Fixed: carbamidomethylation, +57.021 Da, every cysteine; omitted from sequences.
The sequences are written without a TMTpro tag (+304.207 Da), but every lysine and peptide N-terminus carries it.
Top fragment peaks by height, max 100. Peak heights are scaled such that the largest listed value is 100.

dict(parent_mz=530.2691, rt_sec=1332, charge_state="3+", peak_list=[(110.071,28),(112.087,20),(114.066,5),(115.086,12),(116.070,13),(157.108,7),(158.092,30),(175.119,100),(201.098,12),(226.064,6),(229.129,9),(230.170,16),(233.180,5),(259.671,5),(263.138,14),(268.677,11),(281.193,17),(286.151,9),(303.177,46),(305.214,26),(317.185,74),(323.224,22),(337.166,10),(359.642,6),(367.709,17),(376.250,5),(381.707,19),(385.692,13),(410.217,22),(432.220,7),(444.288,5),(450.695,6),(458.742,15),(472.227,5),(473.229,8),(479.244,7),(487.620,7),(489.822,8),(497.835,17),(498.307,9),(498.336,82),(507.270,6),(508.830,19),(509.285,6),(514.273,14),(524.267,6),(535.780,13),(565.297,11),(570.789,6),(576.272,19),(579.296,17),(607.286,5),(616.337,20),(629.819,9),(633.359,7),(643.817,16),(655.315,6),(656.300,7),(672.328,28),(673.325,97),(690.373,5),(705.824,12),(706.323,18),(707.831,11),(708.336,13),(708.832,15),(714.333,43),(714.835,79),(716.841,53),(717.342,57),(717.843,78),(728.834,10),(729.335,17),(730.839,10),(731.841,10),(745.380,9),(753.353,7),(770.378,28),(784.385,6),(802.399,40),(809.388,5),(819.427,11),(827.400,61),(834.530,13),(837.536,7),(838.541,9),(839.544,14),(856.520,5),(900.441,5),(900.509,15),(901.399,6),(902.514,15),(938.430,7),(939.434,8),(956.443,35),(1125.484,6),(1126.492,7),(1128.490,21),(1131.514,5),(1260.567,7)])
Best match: RGDEGPPGSEGAR
Match confidence: 0.99
Alternative assignments: none in contention
Mods: only the fixed ones | Molecular formula: C58[13C]7H106N20[15N]2O24 | Mass error: -4.5 ppm | Bond coverage: 12 of 12 | Protein match: Collagen alpha-1(VI) chain (COL6A1, P12109) | Taxon: Homo sapiens | Order not shown by the fragments: none
Peaks accounted for:
| m/z | ion |
|---|---|
| 112.087 | immonium R-NH3 |
| 157.108 | y1-H2O |
| 158.092 | y1-NH3 |
| 175.119 | y1 |
| 229.129 | y2-NH3 |
| 259.671 | b2^2 |
| 286.151 | y3-NH3 |
| 303.177 | y3 |
| 305.214 | tag ion |
| 317.185 | b3^2 |
| 337.166 | y7^2 |
| 381.707 | b4^2 |
| 385.692 | y8^2 |
| 410.217 | b5^2 |
| 432.220 | y4 |
| 458.742 | b6^2 |
| 507.270 | b7^2 |
| 524.267 | p-H2O^3 |
| 535.780 | b8^2 |
| 576.272 | y6 |
| 579.296 | b9^2 |
| 616.337 | b3-NH3 |
| 633.359 | b3 |
| 643.817 | b10^2 |
| 655.315 | y7-H2O |
| 656.300 | y7-NH3 |
| 672.328 | b11^2 |
| 673.325 | y7 |
| 745.380 | b4-NH3 |
| 753.353 | y8-NH3 |
| 770.378 | y8 |
| 802.399 | b5-NH3 |
| 809.388 | y9-H2O |
| 819.427 | b5 |
| 827.400 | y9 |
| 938.430 | y10-H2O |
| 939.434 | y10-H2O iso1 |
| 956.443 | y10 |
| 1128.490 | y12 |

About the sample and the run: The sample was obtained from Homo sapiens. Protease: trypsin. The fragmentation method was HCD, and the measurements were made on Orbitrap Exploris 480.